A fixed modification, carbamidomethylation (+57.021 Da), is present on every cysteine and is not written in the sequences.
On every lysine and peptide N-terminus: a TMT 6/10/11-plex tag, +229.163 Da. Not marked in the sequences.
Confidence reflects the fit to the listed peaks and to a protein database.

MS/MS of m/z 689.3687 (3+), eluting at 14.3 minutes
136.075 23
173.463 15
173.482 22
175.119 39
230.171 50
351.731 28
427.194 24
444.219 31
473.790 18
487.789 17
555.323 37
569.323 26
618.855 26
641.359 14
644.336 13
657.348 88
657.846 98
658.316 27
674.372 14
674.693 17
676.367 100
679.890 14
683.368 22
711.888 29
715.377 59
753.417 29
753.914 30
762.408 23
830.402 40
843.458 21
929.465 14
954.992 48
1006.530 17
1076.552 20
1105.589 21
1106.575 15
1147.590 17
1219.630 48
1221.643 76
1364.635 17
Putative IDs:
- KDAGGSYVDATVPGN(+0.98)R	0.95
PTMs: deamidation on N15
Theoretical neutral mass: 2065.0846 Da
Error: -0.1 ppm
Bond coverage: 9 of 15
Precursor neutral mass: 2065.084 Da
Order not shown by the fragments: K1-D2, A3-S6, P13-N15
Fragment annotation:
  136.075 imm Y
  175.119 y1
  230.171 cleaved tag
  351.731 b2^2
  427.194 y4-NH3
  444.219 y4
  487.789 b6^2
  569.323 b7^2
  618.855 b8^2
  644.336 y6
  676.367 b9^2
  683.368 parent-H2O^3
  711.888 b10^2
  715.377 y7
  762.408 b11^2
  830.402 y8
  929.465 y9
  1364.635 y14

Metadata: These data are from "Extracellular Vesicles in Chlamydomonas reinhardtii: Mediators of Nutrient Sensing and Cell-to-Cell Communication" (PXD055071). Species of origin: Chlamydomonas reinhardtii. The proteins underwent trypsin digestion. Setup: Orbitrap Fusion, HCD.